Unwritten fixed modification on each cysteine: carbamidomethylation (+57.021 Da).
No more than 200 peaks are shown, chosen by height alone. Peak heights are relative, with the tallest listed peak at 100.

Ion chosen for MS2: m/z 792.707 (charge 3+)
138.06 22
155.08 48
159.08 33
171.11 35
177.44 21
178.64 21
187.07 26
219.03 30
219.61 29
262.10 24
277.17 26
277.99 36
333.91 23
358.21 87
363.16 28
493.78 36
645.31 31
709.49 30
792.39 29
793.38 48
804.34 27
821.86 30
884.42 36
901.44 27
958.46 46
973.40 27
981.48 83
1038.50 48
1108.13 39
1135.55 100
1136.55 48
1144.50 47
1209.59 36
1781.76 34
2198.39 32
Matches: {"GEPGPQGHAGAQGPPGPPGNNGSPGGK": "very likely, 90%"}
Modified residues: none
Elemental formula: C99H150N34O35
Theoretical neutral mass: 2375.1003 Da
Backbone bonds with an ion: 8 of 26
Source protein: Collagen alpha-1(III) chain (Col3a1, P08121)
Position in protein: 368-394
Species: Mus musculus
Neutral mass: 2375.099 Da
Residues whose order the peaks leave open: G1-E2, P3-Q12, P18-S23, P24-K27
Identified fragments:
- y4, 358.21
- y10, 884.42
- y11, 981.48
- y12, 1038.50
- y13, 1135.55
- y15(2+), 645.31
- b2, 187.07
- b13, 1144.50
- a2, 159.08
- PG internal, 155.08
- y13+i, 1136.55

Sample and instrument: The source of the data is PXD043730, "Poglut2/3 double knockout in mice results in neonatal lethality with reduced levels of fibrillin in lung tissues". Sample origin: Mus musculus. The digesting enzyme was trypsin. Acquisition details: instrument Q Exactive, fragmentation HCD.